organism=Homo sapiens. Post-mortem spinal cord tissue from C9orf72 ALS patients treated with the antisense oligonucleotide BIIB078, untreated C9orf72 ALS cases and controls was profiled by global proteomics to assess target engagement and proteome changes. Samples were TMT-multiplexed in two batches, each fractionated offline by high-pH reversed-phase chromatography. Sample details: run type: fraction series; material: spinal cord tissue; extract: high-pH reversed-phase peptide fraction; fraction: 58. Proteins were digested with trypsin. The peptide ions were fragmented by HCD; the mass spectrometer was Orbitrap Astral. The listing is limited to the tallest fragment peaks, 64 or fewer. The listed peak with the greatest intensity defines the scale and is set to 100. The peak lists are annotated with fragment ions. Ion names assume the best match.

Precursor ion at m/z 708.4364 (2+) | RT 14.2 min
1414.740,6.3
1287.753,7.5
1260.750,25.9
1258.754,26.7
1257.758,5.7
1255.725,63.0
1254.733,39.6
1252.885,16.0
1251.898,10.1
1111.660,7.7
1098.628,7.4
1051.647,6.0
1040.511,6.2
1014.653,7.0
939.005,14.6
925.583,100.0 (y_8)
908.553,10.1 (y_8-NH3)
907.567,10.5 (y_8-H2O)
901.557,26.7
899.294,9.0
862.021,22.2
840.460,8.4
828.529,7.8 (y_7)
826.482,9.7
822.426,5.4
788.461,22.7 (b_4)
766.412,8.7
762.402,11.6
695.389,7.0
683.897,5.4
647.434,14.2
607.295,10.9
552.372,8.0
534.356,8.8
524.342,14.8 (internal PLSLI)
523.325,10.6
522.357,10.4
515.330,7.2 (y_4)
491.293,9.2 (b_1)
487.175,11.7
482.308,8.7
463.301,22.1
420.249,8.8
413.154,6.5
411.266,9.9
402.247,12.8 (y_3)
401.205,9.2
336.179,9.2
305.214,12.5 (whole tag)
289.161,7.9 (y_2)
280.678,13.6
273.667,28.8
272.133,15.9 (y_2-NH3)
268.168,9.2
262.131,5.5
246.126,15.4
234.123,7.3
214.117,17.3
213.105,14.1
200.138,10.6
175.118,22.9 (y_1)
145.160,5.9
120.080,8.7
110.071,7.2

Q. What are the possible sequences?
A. [+304.2071]-WPLSLIINR 99%

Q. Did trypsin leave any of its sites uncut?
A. None.